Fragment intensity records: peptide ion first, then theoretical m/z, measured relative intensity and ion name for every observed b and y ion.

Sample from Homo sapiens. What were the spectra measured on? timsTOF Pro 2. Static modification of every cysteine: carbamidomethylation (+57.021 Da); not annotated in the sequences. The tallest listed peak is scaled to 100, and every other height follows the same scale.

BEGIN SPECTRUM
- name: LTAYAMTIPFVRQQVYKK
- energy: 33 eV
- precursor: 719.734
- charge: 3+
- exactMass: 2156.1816
- {269.173, 83.2} <y4 2+>
- {275.208, 49.6} <y2>
- {286.176, 24.8} <b3>
- {438.271, 91.2} <y3>
- {449.239, 50.4} <b4>
- {520.277, 43.2} <b5>
- {646.877, 91.2} <y10 2+>
- {651.317, 84.8} <b6>
- {703.419, 93.6} <y11 2+>
- {753.943, 92.8} <y12 2+>
- {810.932, 61.6} <b14 2+>
- {819.463, 100.0} <y13 2+>
- {854.982, 72.0} <y14 2+>
- {860.466, 76.0} <b15 2+>
- {865.449, 56.0} <b8>
- {936.514, 92.0} <y15 2+>
- {972.032, 67.2} <y16 2+>
- {1006.045, 78.4} <b17 2+>
- {1022.556, 79.2} <y17 2+>
- {1292.747, 42.4} <y10>
END SPECTRUM

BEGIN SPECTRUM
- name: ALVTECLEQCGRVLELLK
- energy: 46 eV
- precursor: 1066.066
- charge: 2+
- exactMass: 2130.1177
- {260.197, 100.0} <y2>
- {373.281, 98.9} <y3>
- {787.402, 69.5} <b7>
- {916.444, 55.8} <b8>
- {1087.629, 9.5} <y9>
- {1215.688, 44.2} <y10>
- {1344.730, 72.6} <y11>
END SPECTRUM

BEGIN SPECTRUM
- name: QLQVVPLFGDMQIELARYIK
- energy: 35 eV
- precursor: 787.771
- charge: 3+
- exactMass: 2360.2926
- {370.208, 14.7} <b3>
- {469.277, 22.7} <b4>
- {568.345, 15.9} <b5>
- {579.361, 25.9} <y4>
- {632.858, 29.9} <y10 2+>
- {718.882, 20.6} <y12 2+>
- {763.482, 15.9} <y6>
- {848.958, 18.2} <y14 2+>
- {897.485, 100.0} <y15 2+>
- {947.019, 25.2} <y16 2+>
- {970.027, 11.9} <b17 2+>
- {996.553, 44.4} <y17 2+>
- {1005.609, 2.1} <y8>
- {1060.582, 21.7} <y18 2+>
- {1117.124, 21.5} <y19 2+>
- {1133.668, 14.0} <y9>
- {1264.708, 17.3} <y10>
END SPECTRUM